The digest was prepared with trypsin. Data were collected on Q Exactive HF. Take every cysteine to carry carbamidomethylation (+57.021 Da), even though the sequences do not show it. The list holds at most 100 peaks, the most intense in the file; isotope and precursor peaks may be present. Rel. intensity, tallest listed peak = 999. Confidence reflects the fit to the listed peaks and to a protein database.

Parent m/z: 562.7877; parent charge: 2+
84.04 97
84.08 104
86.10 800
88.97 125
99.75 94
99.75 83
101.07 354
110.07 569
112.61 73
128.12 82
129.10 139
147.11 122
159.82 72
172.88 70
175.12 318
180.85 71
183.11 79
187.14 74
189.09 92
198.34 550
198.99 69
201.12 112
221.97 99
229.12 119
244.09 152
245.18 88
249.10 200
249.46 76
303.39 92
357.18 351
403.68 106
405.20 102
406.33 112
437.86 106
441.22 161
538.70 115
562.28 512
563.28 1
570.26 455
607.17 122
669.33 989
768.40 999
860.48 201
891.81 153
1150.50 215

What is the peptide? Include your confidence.
IDQVVEHER (confidence 99%)

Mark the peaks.
| m/z | ion |
|---|---|
| 175.12 | y1 +R |
| 441.22 | y3 +HE |
| 570.26 | y4 +E |
| 669.33 | y5 +V |
| 768.40 | y6 +V |
| 229.12 | b2 +ID |
| 357.18 | b3 +Q |
| 201.12 | a2 |
| 244.09 | int. DQ |
| 84.04 | imm E-H2O |
| 86.10 | imm L/I |
| 101.07 | imm Q |
| 110.07 | imm H |

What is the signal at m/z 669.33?
m/z 669.33, ion y5, the last 5 residues (VEHER), charge 1+.

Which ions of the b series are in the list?
b2 and b3.

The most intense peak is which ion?
m/z 768.40 = y6; the last 6 residues (VVEHER), charge 1+.

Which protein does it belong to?
Protein sleepless (G4LZC5), residues 72 to 80.